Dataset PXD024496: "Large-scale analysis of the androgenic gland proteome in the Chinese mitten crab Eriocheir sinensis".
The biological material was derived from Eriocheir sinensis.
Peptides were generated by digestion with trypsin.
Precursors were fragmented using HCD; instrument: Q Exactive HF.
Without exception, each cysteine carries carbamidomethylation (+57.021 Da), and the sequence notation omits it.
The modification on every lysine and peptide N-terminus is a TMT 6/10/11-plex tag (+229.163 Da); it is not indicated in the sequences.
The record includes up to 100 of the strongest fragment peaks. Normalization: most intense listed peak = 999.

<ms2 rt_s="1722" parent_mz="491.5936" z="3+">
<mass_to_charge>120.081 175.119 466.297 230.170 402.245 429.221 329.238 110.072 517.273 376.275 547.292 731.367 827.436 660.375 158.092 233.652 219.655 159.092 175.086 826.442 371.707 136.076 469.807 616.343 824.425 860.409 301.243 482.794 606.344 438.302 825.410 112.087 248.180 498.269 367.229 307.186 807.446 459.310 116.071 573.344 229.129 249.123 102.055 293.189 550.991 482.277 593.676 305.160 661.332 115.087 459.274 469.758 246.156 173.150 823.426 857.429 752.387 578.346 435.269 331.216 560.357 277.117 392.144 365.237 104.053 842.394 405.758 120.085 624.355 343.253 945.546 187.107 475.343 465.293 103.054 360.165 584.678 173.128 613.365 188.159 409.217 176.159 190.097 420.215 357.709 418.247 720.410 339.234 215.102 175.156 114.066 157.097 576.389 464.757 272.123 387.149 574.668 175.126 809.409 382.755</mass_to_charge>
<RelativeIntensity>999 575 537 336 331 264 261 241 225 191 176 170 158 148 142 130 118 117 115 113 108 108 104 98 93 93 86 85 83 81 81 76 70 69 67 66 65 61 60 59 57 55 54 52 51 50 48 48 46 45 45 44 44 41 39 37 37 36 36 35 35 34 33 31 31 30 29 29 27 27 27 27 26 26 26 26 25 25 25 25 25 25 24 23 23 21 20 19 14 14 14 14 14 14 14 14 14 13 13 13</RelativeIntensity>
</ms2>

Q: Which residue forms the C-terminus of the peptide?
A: Residue: arginine (R).

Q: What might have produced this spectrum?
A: VHFEDVDGVAR
Est. probability: 0.99

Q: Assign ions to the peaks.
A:
ion	m/z
Imm-E	102.055
Imm-H	110.072
Imm-R-NH3	112.087
Imm-F	120.081
internal-GV	157.097
y1-NH3	158.092
y1	175.119
internal-DV-CO	187.107
internal-DV	215.102
y2-NH3	229.129
cleaved tag	230.170
b2++	233.652
y2	246.156
internal-FE-CO	249.123
internal-VDG	272.123
internal-FE	277.117
a1	301.243
b3++	307.186
b1	329.238
b4++	371.707
internal-DVDG	387.149
internal-FED	392.144
y4	402.245
b5-H2O++	420.215
b5++	429.221
a2	438.302
b2	466.297
y5	517.273
b3	613.365
y6	616.343
y7	731.367
y8-H2O	842.394
b5	857.429
y8	860.409

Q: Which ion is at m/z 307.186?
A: The peak at m/z 307.186 is assigned to b3++, which represents the first 3 residues (VHF), charge 2+.